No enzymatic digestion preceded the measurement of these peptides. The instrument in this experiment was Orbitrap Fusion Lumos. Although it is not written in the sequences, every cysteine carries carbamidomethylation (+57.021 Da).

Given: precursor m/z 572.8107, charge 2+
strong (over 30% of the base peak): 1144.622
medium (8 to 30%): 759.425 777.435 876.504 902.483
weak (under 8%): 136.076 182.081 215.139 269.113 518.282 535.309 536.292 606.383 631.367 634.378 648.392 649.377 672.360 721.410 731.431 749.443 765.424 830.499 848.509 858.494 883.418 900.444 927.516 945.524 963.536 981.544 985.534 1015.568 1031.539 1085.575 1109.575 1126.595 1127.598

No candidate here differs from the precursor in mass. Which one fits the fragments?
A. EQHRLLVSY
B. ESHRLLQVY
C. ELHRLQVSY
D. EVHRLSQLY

C, that is, ELHRLQVSY. Matching b and y ions: 6 for A, 3 for B, 10 for C and 3 for D.

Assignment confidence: near certain
What each peak is: imm(Y) = 136.08 | y1 = 182.08 | a2 = 215.14 | y2 = 269.11 | b4-H2O = 518.28 | internal HRLQ = 535.31 | b4 = 536.29 | b5-H2O = 631.37 | b5 = 649.38 | a6 = 749.44 | b6-H2O = 759.43 | y6 = 765.42 | b6 = 777.44 | a7 = 848.51 | b7-H2O = 858.49 | b7 = 876.50 | y7 = 902.48 | b8-H2O = 945.52 | b8 = 963.54 | y8 = 1015.57